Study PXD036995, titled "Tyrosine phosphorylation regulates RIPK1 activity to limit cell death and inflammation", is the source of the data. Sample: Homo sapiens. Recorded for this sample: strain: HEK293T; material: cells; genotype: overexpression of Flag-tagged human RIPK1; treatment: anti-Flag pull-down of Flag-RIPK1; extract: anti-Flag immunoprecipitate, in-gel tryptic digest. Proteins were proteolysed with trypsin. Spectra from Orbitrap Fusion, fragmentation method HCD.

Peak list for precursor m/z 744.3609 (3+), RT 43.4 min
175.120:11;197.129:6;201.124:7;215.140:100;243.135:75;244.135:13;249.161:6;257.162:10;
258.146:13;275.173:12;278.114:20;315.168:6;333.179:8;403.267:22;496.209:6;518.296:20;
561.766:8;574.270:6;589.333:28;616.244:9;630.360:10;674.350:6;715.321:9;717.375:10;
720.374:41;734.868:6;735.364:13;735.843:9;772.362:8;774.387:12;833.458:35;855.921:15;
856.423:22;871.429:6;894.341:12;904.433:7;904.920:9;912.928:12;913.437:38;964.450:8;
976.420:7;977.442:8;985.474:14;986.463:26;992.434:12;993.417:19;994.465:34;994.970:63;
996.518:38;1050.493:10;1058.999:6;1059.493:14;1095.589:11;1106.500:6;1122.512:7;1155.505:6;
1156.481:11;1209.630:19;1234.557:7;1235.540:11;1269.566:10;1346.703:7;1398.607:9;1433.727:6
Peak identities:
m/z 215.140: a2
m/z 243.135: b2
m/z 257.162: y2-H2O
m/z 258.146: y2-NH3
m/z 275.173: y2
m/z 278.114: internal YN
m/z 315.168: internal ADK
m/z 403.267: y3
m/z 518.296: y4
m/z 589.333: y5
m/z 717.375: y12^2+
m/z 720.374: y6
m/z 774.387: y13^2+
m/z 833.458: y7
m/z 855.921: y14^2+
m/z 856.423: y14^2+ isotope
m/z 904.433: y15-H2O^2+
m/z 904.920: y15-NH3^2+
m/z 913.437: y15^2+
m/z 986.463: y16-NH3^2+
m/z 994.970: y16^2+
m/z 996.518: y8
m/z 1050.493: y17-H2O^2+
m/z 1059.493: y17^2+
m/z 1095.589: y9
m/z 1209.630: y10
m/z 1235.540: b10
m/z 1346.703: y11
m/z 1398.607: b11
m/z 1433.727: y12
Plausible peptides:
1. LEYN(+0.98)YNSHNVYIMADKQK, probability 95%
Elemental formula: C99H147N25O32S | Precursor mass error: +10.9 ppm | Matched intensity: 68% | Protein match: Green fluorescent protein (GFP, P42212) | Protein positions: 141-158 | Protein's organism: Aequorea victoria